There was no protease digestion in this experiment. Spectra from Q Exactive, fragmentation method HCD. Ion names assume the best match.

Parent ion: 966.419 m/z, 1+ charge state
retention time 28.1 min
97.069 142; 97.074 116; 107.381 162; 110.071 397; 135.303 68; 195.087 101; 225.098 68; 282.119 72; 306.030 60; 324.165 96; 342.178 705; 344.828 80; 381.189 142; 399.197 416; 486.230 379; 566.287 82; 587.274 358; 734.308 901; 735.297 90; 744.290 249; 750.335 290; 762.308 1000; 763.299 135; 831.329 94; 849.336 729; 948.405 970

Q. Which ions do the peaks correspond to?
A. y3 +HSV = 342.178, y4 +G = 399.197, y5 +S = 486.230, y6 +T = 587.274, y7 +Y = 750.335, b7 = 762.308, b8 +S = 849.336, y3-H2O = 324.165, y4-H2O = 381.189, b7-H2O = 744.290, b8-H2O = 831.329, a7 = 734.308, parent-H2O = 948.405, int GH = 195.087, int HS = 225.098, int SGH = 282.119, imm(H) = 110.071

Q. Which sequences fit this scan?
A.
#1 SEYTSGHSV	99%

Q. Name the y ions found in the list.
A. y3, y4, y5, y6 and y7.

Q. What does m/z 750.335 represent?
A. Peak at m/z 750.335, assigned y7: the last 7 residues (YTSGHSV), charge 1+.

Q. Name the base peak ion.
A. The m/z 762.308 peak is b7, meaning the first 7 residues (SEYTSGH), charge 1+.